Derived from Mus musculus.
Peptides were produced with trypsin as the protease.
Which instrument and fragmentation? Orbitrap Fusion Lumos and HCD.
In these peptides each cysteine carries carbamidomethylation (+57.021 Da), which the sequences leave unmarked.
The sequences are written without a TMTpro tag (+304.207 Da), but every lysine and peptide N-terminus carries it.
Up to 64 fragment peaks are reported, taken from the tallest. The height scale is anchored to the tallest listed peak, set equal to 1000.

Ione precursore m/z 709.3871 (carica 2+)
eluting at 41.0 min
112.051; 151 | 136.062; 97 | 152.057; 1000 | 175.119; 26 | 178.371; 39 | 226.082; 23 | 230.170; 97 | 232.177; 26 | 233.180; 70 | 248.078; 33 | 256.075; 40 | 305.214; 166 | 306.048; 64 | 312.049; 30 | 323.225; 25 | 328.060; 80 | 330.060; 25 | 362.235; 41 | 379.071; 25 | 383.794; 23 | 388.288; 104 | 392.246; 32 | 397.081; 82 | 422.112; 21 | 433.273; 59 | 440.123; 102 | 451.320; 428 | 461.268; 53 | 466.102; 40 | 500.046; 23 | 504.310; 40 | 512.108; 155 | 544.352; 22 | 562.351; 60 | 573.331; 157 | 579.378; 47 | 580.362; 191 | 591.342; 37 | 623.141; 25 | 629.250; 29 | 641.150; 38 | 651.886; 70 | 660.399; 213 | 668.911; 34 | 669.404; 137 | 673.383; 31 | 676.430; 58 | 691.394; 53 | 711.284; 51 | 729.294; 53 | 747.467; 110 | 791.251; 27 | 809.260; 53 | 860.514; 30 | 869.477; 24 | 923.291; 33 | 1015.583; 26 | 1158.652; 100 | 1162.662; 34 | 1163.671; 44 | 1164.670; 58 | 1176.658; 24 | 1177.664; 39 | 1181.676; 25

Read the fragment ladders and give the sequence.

With a charge of 2+, the precursor at m/z 709.3871 amounts to 1416.760 Da as a neutral molecule.

Beginning at water plus a proton (19.018), read the y ions from the C-terminus:
y1 451.320: +432.302 = K(+304.21)
y2 579.378: +128.058 = Q
y4 747.467: +168.089 = a gap that could be A + P
From the end of the y ladder to the whole peptide (MH+): 670.30 = a stretch that the mass alone does not identify

b ladder (N-terminus first), start = proton (1.007):
b1 362.235: +361.228 = G with the terminal +304.21
b2 433.273: +71.038 = A
b3 504.310: +71.037 = A

b 504.310 plus y 747.467 differs from the neutral mass plus two protons by 167.00 = S(+79.97)

Together the steps give GAAS[Phospho][168.089 Da]QK, with each open stretch written as its mass.

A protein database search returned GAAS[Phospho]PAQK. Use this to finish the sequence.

168.089 = PA (calculated 168.090)
Its calculated mass is 1416.762 Da, and the precursor gives 1416.760.

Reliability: 99%
Marked peaks: y1+ at 451.320, p-H3PO4++ at 660.399, tag ion at 305.214, b4-H3PO4+ at 573.331, y4+ at 747.467, y2-NH3+ at 562.351, b2+ at 433.273, y2+ at 579.378, b1+ at 362.235, b3+ at 504.310, b7-H3PO4+ at 869.477